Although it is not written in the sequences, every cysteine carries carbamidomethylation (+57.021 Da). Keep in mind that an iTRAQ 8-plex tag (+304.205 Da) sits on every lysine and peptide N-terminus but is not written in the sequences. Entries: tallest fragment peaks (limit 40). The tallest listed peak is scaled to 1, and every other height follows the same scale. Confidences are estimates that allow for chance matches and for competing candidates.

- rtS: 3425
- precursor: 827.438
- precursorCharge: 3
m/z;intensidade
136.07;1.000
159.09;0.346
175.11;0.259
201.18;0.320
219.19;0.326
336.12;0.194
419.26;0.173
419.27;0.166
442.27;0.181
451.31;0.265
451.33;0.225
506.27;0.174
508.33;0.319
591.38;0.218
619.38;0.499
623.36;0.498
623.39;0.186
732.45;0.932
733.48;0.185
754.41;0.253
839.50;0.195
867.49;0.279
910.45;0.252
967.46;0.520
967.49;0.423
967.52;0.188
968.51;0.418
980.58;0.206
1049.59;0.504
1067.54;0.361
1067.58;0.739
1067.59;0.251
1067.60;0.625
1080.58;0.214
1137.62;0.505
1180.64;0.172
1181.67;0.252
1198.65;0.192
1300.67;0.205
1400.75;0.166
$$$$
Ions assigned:
623.36 → y5
910.45 → y8 +SEA
967.49 → y9 +G
1080.58 → y10 +I
1137.62 → y11 +G
1300.67 → y12 +Y
419.26 → b1 +N
619.38 → b3 +SL
732.45 → b4 +L
1067.58 → b7 +YGD
1180.64 → b8 +L
1400.75 → b10 +YG
591.38 → a3
Putative peptide: NSLLYGDLYGIGSEASTIFR
Match probability: 0.90
Mods: only the fixed ones; Chemical formula: C105[13C]7H174N27[15N]O35; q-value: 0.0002; Protein match: Uncharacterized protein (Ahy_A01g001768, A0A445EPD7); Protein's organism: Arachis hypogaea; Measured neutral mass: 2479.292 Da; Order not shown by the fragments: S2-L3, Y5-D7, S13-A15, S16-R20

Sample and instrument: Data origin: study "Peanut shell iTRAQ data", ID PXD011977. Taxonomy: Arachis hypogaea. Sample conditions: run type: fraction series; material: shell; extract: high-pH reversed-phase peptide fraction; itraq channels: mixed treatment conditions. Digestion: trypsin. Acquired on TripleTOF 5600.